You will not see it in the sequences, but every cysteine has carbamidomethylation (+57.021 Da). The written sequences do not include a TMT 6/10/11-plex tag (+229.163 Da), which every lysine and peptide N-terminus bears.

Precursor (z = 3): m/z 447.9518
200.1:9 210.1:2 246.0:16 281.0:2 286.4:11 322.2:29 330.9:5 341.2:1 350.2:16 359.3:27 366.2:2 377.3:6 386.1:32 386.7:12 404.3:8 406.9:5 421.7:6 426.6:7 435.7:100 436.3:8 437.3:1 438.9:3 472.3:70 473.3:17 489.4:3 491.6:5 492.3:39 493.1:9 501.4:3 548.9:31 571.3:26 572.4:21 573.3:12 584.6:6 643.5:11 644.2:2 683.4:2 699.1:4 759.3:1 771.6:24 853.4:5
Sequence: VTAAAQVLLAR (secure, 99%)
Molecular formula: C57[13C]4H109N16[15N]O16
Calculated mass: 1340.8343 Da
Precursor error: -0.5 ppm
Explained intensity: 72%
Backbone bonds with an ion: 7 of 10
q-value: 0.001
Stretches of unproven order: V1-A3
Peak assignments:
  246.0 y2
  286.4 y5(2+)
  322.2 b5(2+)
  350.2 y6(2+)
  359.3 y3
  386.7 b6(2+)
  421.7 y8(2+)
  435.7 b7(2+)
  472.3 y4
  492.3 b8(2+)
  501.4 b3
  548.9 b9(2+)
  571.3 y5
  584.6 b10(2+)
  643.5 b5
  771.6 b6
  853.4 b7-17

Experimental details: Species listed for the study: Homo sapiens and Mus musculus. Sample details: material: sorted blood reticulocytes; method: TMT multiplexed, SPS-MS3 with FAIMS; fraction: BPRP fraction 07. Protein cleavage by trypsin. The method of fragmentation was CID. Fragments were measured at unit resolution, so match them within 0.5 m/z.